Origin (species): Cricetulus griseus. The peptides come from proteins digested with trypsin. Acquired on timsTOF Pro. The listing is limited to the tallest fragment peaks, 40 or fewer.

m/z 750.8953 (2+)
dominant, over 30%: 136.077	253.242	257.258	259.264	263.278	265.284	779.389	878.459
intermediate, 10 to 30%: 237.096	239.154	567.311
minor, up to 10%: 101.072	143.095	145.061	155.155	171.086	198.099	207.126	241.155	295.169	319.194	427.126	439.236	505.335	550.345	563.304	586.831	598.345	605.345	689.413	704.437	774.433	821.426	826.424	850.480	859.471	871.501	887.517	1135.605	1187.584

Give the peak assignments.
295.169	y2 +YI
567.311	b2 +(+304.21)-DF
779.389	b4 +PD
878.459	b5 +V
1135.605	b8 +LSG
136.077	Imm-Y

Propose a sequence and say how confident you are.
1. (+304.21)-DFPDVLSGAYI 0.95

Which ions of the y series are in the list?
y2.

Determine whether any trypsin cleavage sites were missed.
It has none.

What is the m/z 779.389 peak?
The signal at m/z 779.389 corresponds to b4, namely the first 4 residues (DFPD), charge 1+.